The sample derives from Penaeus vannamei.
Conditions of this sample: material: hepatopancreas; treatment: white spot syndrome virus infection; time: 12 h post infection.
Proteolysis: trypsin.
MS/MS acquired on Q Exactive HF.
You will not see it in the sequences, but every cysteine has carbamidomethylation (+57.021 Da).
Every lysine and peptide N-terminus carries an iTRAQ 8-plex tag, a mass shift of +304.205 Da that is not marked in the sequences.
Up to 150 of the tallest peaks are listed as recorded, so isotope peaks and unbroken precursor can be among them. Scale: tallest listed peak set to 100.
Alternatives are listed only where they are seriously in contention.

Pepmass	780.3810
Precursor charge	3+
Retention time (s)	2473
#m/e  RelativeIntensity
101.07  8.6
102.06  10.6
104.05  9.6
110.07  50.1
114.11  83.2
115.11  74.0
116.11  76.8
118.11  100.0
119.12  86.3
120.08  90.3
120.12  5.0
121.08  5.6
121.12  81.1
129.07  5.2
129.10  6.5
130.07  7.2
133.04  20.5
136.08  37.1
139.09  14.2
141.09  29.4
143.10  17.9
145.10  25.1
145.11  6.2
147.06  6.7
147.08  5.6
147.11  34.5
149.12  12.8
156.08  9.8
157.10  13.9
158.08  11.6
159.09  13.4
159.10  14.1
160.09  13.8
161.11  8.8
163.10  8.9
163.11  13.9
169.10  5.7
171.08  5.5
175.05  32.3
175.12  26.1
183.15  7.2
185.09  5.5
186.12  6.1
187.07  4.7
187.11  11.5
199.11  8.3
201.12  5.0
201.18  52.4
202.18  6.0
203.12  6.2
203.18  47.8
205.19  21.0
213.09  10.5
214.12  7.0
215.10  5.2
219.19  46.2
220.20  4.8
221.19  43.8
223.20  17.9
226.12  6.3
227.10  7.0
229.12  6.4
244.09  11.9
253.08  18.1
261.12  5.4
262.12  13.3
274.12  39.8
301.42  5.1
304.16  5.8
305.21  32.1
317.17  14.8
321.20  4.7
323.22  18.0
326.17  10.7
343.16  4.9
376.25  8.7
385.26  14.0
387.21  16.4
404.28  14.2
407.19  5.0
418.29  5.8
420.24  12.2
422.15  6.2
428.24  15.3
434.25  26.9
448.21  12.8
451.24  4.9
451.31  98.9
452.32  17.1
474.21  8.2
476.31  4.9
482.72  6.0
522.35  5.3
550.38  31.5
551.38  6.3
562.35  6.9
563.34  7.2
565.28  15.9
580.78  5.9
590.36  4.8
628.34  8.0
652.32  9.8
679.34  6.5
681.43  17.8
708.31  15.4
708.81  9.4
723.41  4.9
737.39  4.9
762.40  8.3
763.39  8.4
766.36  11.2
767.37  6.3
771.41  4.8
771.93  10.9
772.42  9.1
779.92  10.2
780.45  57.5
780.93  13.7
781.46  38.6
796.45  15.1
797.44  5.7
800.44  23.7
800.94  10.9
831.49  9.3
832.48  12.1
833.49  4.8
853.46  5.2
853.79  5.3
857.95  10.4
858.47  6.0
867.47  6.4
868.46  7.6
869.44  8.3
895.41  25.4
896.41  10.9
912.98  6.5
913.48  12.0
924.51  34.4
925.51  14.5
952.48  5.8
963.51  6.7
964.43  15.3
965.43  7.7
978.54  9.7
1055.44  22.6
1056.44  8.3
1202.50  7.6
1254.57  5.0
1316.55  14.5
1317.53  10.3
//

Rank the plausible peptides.
- EMSNECFNVGADMVK	very high

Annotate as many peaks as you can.
imm E (102.06), imm M (104.05), reporter (114.11), reporter (115.11), reporter (116.11), reporter (118.11), reporter (119.12), reporter (120.12), reporter (121.12), imm C(cam) (133.04), int GAD (244.09), intact tag (305.21), int VGAD (343.16), int CFN (422.15), b1 (434.25), y1 (451.31), y1 iso1 (452.32), y2 (550.38), y2 iso1 (551.38), b2 (565.28), b3 (652.32), y3 (681.43), b4 (766.36), b4 iso1 (767.37), y4 (796.45), b5 (895.41), b5 iso1 (896.41), y6 (924.51), y6 iso1 (925.51), b6 (1055.44), b6 iso1 (1056.44), b7 (1202.50), b8 (1316.55)

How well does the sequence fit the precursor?
A theoretical m/z of 780.3812 puts the error at -0.2 ppm.